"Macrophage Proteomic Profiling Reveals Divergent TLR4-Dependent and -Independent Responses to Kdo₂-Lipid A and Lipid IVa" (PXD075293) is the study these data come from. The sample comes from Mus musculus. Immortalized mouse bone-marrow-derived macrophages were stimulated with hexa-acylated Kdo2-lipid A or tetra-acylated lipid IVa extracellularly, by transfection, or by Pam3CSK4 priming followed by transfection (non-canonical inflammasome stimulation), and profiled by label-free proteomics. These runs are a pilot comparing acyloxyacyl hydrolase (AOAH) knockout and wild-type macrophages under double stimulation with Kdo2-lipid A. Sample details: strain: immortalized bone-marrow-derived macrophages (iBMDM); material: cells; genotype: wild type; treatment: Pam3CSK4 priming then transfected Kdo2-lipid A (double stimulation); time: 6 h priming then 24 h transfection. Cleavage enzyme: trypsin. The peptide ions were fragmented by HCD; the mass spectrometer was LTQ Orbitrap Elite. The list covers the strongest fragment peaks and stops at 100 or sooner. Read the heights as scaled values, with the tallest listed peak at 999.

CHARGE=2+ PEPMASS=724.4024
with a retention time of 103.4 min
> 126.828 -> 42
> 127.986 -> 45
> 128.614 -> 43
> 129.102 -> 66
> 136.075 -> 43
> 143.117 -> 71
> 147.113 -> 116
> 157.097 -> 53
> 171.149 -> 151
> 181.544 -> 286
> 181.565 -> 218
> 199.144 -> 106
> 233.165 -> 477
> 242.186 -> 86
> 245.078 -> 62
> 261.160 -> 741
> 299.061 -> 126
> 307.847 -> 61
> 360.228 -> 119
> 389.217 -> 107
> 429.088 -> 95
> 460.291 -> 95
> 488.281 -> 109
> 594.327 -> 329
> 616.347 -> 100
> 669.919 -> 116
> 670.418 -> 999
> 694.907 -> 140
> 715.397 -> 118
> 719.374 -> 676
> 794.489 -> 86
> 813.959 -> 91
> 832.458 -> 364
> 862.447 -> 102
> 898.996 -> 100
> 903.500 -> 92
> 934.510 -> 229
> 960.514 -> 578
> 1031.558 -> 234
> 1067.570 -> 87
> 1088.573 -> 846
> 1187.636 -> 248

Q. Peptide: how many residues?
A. Number of residues: 14.

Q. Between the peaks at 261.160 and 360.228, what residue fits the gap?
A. The spacing of 99.068 matches valine (V), whose residue mass is 99.068.

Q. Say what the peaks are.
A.
147.113 y1
719.374 y6
832.458 y7
903.500 y8
960.514 y9
1031.558 y10
1088.573 y11
1187.636 y12
594.327 y12^2+
261.160 b2
360.228 b3
488.281 b5
616.347 b7
129.102 y1-H2O
242.186 y2-H2O
233.165 a2
460.291 a5
715.397 prec-H2O^2+
157.097 VG internal

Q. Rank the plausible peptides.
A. FLVGAGAIGC[Carbamidomethyl]ELLK
P(correct): 99%
Also possible: nothing close

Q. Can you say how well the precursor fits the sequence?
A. Expected m/z 724.4025; deviation -0.2 ppm.

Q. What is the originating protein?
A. Ubiquitin-like modifier-activating enzyme 1 Y (Uba1y, P31254), residues 471 to 484 (shared; other genes: 1).